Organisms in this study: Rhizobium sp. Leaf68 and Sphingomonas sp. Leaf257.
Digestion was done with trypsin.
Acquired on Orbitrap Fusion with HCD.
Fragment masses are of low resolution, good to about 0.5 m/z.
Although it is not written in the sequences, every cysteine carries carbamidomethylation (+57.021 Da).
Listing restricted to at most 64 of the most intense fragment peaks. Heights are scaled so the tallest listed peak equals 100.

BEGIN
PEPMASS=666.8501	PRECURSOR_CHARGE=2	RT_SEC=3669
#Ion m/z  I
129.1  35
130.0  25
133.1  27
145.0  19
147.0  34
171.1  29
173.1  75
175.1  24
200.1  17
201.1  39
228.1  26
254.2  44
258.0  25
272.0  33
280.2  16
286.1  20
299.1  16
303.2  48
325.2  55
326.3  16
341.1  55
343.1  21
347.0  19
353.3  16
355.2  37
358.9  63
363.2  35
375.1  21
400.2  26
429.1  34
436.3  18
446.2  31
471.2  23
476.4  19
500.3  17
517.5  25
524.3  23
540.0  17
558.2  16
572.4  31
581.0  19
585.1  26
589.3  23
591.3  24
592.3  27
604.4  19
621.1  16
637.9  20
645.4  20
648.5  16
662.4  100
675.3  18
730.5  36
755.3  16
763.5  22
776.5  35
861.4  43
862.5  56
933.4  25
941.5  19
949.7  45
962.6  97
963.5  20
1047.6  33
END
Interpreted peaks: {"175.1": "y1 +R", "303.2": "y2 +K", "662.4": "y5 +PFD", "862.5": "y7 +SI", "933.4": "y8 +A", "1047.6": "y9 +N", "524.3": "y9++", "581.0": "y10++ +I", "173.1": "b1 +[Carbamyl]-E", "286.1": "b2 +I", "400.2": "b3 +N", "471.2": "b4 +A", "558.2": "b5 +S", "145.0": "a1"}
Assignment: [Carbamyl]-EINASIPFDKR, probability 0.90
Elemental formula: C58H93N17O19
Theoretical neutral mass: 1331.6834 Da
Error: +1.7 ppm
Share of listed intensity explained: 26%
Backbone bonds with an ion: 8 of 10
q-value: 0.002
Order not fixed by the main ion series: P7-D9